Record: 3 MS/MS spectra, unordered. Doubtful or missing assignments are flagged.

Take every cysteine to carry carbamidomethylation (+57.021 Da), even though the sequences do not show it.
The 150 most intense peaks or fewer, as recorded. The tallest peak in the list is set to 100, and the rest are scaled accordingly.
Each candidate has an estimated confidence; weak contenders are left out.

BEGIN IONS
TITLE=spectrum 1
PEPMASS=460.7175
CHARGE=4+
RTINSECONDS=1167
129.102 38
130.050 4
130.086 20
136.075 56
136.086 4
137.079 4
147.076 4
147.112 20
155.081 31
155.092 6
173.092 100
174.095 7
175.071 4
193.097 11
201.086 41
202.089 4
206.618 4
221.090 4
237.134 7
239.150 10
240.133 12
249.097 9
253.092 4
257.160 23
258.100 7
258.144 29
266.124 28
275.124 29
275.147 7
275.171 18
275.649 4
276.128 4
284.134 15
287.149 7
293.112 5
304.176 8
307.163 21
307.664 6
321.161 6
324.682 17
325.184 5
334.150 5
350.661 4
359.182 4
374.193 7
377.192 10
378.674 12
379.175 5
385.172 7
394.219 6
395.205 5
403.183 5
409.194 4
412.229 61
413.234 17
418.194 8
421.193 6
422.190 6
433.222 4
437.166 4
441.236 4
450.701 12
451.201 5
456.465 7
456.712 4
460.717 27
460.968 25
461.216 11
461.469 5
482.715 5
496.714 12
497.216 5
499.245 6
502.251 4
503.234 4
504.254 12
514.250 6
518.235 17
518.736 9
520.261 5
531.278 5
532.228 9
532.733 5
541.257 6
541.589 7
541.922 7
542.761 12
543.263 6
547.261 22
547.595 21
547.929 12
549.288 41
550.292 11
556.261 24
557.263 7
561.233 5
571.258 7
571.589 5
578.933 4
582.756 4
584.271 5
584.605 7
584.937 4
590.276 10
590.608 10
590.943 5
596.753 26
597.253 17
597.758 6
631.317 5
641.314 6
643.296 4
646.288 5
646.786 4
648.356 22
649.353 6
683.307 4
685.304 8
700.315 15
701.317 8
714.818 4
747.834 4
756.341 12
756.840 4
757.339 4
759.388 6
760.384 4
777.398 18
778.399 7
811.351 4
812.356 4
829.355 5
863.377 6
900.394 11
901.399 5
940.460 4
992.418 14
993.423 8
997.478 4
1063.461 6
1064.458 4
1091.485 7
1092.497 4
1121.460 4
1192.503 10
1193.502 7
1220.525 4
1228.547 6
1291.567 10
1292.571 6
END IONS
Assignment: AEFRHDSGYEVHHQK (near certain, 99%)
Order taken from the database: F3-R4
Fragment assignments:
* 147.112 = y1
* 275.171 = y2
* 412.229 = y3
* 206.618 = y3++
* 549.288 = y4
* 275.147 = y4++
* 648.356 = y5
* 324.682 = y5++
* 777.398 = y6
* 940.460 = y7
* 997.478 = y8
* 499.245 = y8++
* 542.761 = y9++
* 547.261 = y13+++
* 590.276 = y14+++
* 201.086 = b2
* 504.254 = b4
* 641.314 = b5
* 321.161 = b5++
* 756.341 = b6
* 378.674 = b6++
* 422.190 = b7++
* 900.394 = b8
* 450.701 = b8++
* 1063.461 = b9
* 532.228 = b9++
* 1192.503 = b10
* 596.753 = b10++
* 1291.567 = b11
* 646.288 = b11++
* 714.818 = b12++
* 129.102 = y1-H2O
* 130.086 = y1-NH3
* 257.160 = y2-H2O
* 258.144 = y2-NH3
* 394.219 = y3-H2O
* 395.205 = y3-NH3
* 531.278 = y4-H2O
* 759.388 = y6-H2O
* 173.092 = a2
* 456.465 = precursor-NH3++++
* 460.717 = precursor++++
* 193.097 = internal GY-CO
* 221.090 = internal GY
* 237.134 = internal VH
* 253.092 = internal HD
* 266.124 = internal HQ
* 275.124 = internal HH
* 293.112 = internal YE
* 304.176 = internal FR
* 374.193 = internal VHH
* 403.183 = internal HHQ
* 409.194 = internal RHD
* 433.222 = internal EFR
* 437.166 = internal SGYE
* 441.236 = internal FRH
* 502.251 = internal VHHQ
* 503.234 = internal EVHH
* 556.261 = internal FRHD
* 136.075 = imm. Y
* 137.079 = imm. Y isotope
* 174.095 = a2 isotope
* 202.089 = b2 isotope
* 275.649 = y4++ isotope
* 325.184 = y5++ isotope
* 379.175 = b6++ isotope
* 413.234 = y3 isotope
* 451.201 = b8++ isotope
* 456.712 = precursor-NH3++++ isotope
* 460.968 = precursor++++ isotope
* 461.216 = precursor++++ 2nd isotope
* 461.469 = precursor++++ 3rd isotope
* 532.733 = b9++ isotope
* 543.263 = y9++ isotope
* 547.595 = y13+++ isotope
* 547.929 = y13+++ 2nd isotope
* 550.292 = y4 isotope
* 557.263 = internal FRHD isotope
* 590.608 = y14+++ isotope
* 590.943 = y14+++ 2nd isotope
* 597.253 = b10++ isotope
* 597.758 = b10++ 2nd isotope
* 646.786 = b11++ isotope
* 757.339 = b6 isotope
* 778.399 = y6 isotope
* 901.399 = b8 isotope
* 1064.458 = b9 isotope
* 1193.502 = b10 isotope
* 1292.571 = b11 isotope

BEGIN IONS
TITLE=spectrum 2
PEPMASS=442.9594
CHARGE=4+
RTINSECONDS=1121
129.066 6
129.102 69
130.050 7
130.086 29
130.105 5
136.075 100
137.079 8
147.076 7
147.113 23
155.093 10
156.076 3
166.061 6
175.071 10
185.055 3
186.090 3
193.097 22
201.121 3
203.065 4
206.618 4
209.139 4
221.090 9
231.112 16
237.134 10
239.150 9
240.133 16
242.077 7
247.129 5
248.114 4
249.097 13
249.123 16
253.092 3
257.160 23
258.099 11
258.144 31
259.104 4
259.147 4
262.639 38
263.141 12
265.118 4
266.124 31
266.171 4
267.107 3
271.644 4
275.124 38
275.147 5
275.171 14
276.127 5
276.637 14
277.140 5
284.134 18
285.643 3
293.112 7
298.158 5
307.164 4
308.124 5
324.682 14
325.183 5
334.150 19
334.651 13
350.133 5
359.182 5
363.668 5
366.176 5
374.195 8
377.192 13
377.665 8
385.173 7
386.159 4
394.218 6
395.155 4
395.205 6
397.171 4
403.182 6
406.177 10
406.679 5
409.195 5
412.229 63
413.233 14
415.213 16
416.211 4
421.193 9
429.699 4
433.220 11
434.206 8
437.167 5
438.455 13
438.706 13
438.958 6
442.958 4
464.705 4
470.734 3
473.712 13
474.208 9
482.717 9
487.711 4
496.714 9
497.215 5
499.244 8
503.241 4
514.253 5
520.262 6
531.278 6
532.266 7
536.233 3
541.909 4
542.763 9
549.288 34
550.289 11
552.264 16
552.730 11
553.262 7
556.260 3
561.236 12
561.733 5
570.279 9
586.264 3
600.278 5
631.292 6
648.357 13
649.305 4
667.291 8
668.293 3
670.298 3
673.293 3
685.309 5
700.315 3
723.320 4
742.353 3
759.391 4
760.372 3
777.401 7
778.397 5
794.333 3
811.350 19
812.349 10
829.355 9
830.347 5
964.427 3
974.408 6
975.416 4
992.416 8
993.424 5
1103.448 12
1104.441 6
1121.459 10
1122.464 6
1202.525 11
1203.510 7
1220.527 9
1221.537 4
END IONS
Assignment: EFRHDSGYEVHHQK (near certain, 99%)
Order taken from the database: E1-R3
Fragment assignments:
* 147.113 = y1
* 275.171 = y2
* 412.229 = y3
* 206.618 = y3++
* 549.288 = y4
* 275.147 = y4++
* 648.357 = y5
* 324.682 = y5++
* 777.401 = y6
* 470.734 = y7++
* 499.244 = y8++
* 542.763 = y9++
* 600.278 = y10++
* 433.220 = b3
* 570.279 = b4
* 285.643 = b4++
* 685.309 = b5
* 829.355 = b7
* 992.416 = b8
* 496.714 = b8++
* 1121.459 = b9
* 561.236 = b9++
* 1220.527 = b10
* 129.102 = y1-H2O
* 130.086 = y1-NH3
* 257.160 = y2-H2O
* 258.144 = y2-NH3
* 394.218 = y3-H2O
* 395.205 = y3-NH3
* 531.278 = y4-H2O
* 532.266 = y4-NH3
* 759.391 = y6-H2O
* 760.372 = y6-NH3
* 415.213 = b3-H2O
* 552.264 = b4-H2O
* 276.637 = b4-H2O++
* 667.291 = b5-H2O
* 334.150 = b5-H2O++
* 377.665 = b6-H2O++
* 811.350 = b7-H2O
* 406.177 = b7-H2O++
* 974.408 = b8-H2O
* 487.711 = b8-H2O++
* 1103.448 = b9-H2O
* 552.730 = b9-NH3++
* 1202.525 = b10-H2O
* 1203.510 = b10-NH3
* 670.298 = b11-H2O++
* 249.123 = a2
* 964.427 = a8
* 438.455 = precursor-H2O++++
* 438.706 = precursor-NH3++++
* 442.958 = precursor++++
* 175.071 = internal DS-CO
* 185.055 = internal DS-H2O
* 193.097 = internal GY-CO
* 203.065 = internal DS
* 209.139 = internal VH-CO
* 221.090 = internal GY
* 237.134 = internal VH
* 247.129 = internal HH-CO
* 253.092 = internal HD
* 265.118 = internal YE-CO
* 266.124 = internal HQ
* 275.124 = internal HH
* 293.112 = internal YE
* 308.124 = internal SGY
* 350.133 = internal GYE
* 366.176 = internal EVH
* 374.195 = internal VHH
* 403.182 = internal HHQ
* 409.195 = internal RHD
* 437.167 = internal SGYE
* 556.260 = internal FRHD
* 136.075 = imm. Y
* 130.105 = y1-H2O isotope
* 137.079 = imm. Y isotope
* 259.147 = y2-NH3 isotope
* 276.127 = internal HH isotope
* 277.140 = b4-H2O++ isotope
* 325.183 = y5++ isotope
* 334.651 = b5-H2O++ isotope
* 406.679 = b7-H2O++ isotope
* 413.233 = y3 isotope
* 438.958 = precursor-NH3++++ isotope
* 497.215 = b8++ isotope
* 550.289 = y4 isotope
* 553.262 = b4-H2O isotope
* 561.733 = b9++ isotope
* 668.293 = b5-H2O isotope
* 812.349 = b7-H2O isotope
* 975.416 = b8-H2O isotope
* 993.424 = b8 isotope
* 1104.441 = b9-H2O isotope
* 1122.464 = b9 isotope
* 1221.537 = b10 isotope

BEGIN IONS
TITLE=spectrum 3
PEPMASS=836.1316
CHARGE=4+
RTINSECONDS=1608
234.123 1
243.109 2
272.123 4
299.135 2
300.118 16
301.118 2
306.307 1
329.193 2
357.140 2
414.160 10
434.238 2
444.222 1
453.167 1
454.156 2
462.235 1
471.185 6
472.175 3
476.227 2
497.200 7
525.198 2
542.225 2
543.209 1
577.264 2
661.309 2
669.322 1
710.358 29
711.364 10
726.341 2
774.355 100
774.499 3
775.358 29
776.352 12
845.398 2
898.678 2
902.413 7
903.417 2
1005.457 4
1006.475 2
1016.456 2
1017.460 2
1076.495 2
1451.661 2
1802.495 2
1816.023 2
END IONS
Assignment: GFSGLDGAKGDAGPAGPKGEP[Oxidation]GSP[Oxidation]GENGAP[Oxidation]GQM[Oxidation]GPR (long shot, 30%)
Fragment assignments:
* 329.193 = y3
* 476.227 = y4
* 661.309 = y6
* 774.355 = y7
* 845.398 = y8
* 902.413 = y9
* 1016.456 = y10
* 462.235 = b5
* 577.264 = b6
* 1005.457 = b11
* 1076.495 = b12
* 710.358 = y7-CH4SO
* 444.222 = b5-H2O
* 434.238 = a5
* 243.109 = internal NGA
* 299.135 = internal P[Oxidation]GQ
* 300.118 = internal GEP[Oxidation]
* 357.140 = internal GEP[Oxidation]G
* 414.160 = internal P[Oxidation]GEN
* 471.185 = internal P[Oxidation]GENG
* 301.118 = internal GEP[Oxidation] isotope
* 711.364 = y7-CH4SO isotope
* 775.358 = y7 isotope
* 903.417 = y9 isotope
* 1017.460 = y10 isotope

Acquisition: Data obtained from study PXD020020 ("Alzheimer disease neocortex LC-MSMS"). Material from Homo sapiens was analysed. Conditions of this sample: material: neocortex tissue. Proteins were cut into peptides with trypsin. Precursors were fragmented using HCD; instrument: Q Exactive.